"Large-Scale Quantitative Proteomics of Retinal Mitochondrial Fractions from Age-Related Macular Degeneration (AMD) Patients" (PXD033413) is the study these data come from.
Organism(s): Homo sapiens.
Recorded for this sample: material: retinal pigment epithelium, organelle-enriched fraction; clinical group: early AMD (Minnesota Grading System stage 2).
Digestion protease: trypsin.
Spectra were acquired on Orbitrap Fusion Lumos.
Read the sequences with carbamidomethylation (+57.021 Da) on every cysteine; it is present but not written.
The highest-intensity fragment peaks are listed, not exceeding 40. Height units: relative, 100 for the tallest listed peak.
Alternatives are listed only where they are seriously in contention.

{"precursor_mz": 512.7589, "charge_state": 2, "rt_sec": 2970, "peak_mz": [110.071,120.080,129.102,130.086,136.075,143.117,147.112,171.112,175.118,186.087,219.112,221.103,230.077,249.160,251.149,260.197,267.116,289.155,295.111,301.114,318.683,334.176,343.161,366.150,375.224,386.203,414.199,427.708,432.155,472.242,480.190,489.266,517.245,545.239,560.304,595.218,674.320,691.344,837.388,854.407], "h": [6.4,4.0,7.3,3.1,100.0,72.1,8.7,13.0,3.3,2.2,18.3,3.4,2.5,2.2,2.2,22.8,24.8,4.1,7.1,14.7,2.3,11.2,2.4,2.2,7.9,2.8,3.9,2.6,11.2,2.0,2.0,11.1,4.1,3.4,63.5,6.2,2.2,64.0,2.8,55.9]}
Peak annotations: 147.112 -> y1 +K | 260.197 -> y2 +L | 375.224 -> y3 +D | 489.266 -> y4 +N | 560.304 -> y5 +A | 691.344 -> y6 +M | 854.407 -> y7 +Y | 427.708 -> y7(2+) | 171.112 -> b2 +GL | 334.176 -> b3 +Y | 129.102 -> y1-H2O | 130.086 -> y1-NH3 | 472.242 -> y4-NH3 | 674.320 -> y6-NH3 | 837.388 -> y7-NH3 | 143.117 -> a2 | 186.087 -> internal AN | 230.077 -> internal ND | 267.116 -> internal YM-CO | 295.111 -> internal YM | 301.114 -> internal AND | 343.161 -> internal NDL | 366.150 -> internal YMA | 414.199 -> internal ANDL | 432.155 -> internal MAND | 480.190 -> internal YMAN | 136.075 -> immonium Y
Peptide candidates:
- GLYMANDLK 0.99
PTMs: none | Formula: C45H73N11O14S | Monoisotopic mass: 1023.5059 Da | Share of listed intensity explained: 89% | Protein: Glutathione S-transferase kappa 1 (GSTK1, Q9Y2Q3) | Position in protein: 63-71 | Organism: Homo sapiens | Neutral mass: 1023.503 Da | Order not fixed by the main ion series: G1-L2